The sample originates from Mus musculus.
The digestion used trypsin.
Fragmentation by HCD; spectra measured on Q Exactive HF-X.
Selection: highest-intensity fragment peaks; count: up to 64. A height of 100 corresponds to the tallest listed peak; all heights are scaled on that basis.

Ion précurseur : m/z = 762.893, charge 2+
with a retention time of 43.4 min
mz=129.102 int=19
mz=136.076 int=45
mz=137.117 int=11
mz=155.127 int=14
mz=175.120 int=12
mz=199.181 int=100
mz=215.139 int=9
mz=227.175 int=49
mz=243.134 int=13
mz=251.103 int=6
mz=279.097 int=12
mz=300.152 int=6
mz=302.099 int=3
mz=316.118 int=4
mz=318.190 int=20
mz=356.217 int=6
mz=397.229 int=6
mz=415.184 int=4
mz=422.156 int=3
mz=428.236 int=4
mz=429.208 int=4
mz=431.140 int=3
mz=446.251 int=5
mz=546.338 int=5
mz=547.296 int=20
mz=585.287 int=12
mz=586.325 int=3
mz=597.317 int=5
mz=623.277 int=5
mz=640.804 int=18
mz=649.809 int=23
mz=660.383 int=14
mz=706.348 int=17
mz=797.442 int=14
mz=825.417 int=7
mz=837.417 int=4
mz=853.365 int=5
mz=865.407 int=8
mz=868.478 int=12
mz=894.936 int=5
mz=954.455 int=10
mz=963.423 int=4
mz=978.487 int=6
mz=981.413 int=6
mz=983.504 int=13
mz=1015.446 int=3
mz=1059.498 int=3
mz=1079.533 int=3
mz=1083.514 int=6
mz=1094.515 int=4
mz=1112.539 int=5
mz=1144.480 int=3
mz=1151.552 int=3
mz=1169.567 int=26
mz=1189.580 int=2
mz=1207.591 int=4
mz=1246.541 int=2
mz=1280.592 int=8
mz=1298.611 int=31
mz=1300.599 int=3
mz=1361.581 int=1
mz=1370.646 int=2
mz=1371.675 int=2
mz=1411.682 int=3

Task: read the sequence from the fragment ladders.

Neutral precursor mass: 1523.771 Da, from m/z 762.893 at charge 2+.

Here is the y series, read from the C-terminus and starting from water plus a proton (19.018):
y1 155.127: +136.109 = K(+8.01)
y2 318.190: +163.063 = Y
y3 446.251: +128.061 = Q
y4 547.296: +101.045 = T
y5 660.383: +113.087 = L/I
y6 797.442: +137.059 = H
y7 868.478: +71.036 = A
y8 983.504: +115.026 = D
y9 1112.539: +129.035 = E
y10 1169.567: +57.028 = G
y11 1298.611: +129.044 = E
y12 1411.682: +113.071 = L/I
Remainder from the last y ion to MH+: 113.10 = L/I

Start at 1.007 (a proton) and follow the b series from the N-terminus:
b2 227.175: +226.168 = possibly L/I + L/I
b3 356.217: +129.042 = E
b? 865.407: +509.190 = a gap (residues unknown)
b? 978.487: +113.080 = L/I
b? 1079.533: +101.046 = T
b? 1207.591: +128.058 = Q
b? 1370.646: +163.055 = Y
MH+ minus water minus the last b ion: 136.12 = K(+8.01)

So the match is LLEGEDAHLTQYK[Label:13C(6)15N(2)], and its mass works out to 1523.771 Da. The ladders do not distinguish L from I.

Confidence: 0.99
Labelled peaks: 155.127 [y1 +K[Label:13C(6)15N(2)]] | 318.190 [y2 +Y] | 446.251 [y3 +Q] | 547.296 [y4 +T] | 660.383 [y5 +L] | 797.442 [y6 +H] | 868.478 [y7 +A] | 983.504 [y8 +D] | 1112.539 [y9 +E] | 1169.567 [y10 +G] | 585.287 [y10++] | 1298.611 [y11 +E] | 649.809 [y11++] | 1411.682 [y12 +L] | 706.348 [y12++] | 227.175 [b2 +LL] | 356.217 [b3 +E] | 865.407 [b8] | 978.487 [b9 +L] | 1079.533 [b10 +T] | 1207.591 [b11 +Q] | 1370.646 [b12 +Y] | 137.117 [y1-H2O] | 428.236 [y3-H2O] | 1151.552 [y10-H2O] | 1280.592 [y11-H2O] | 640.804 [y11-H2O++] | 1189.580 [b11-H2O] | 199.181 [a2] | 215.139 [internal LT] | 243.134 [internal LE] | 302.099 [internal GED] | 431.140 [internal EGED] | 136.076 [Imm-Y]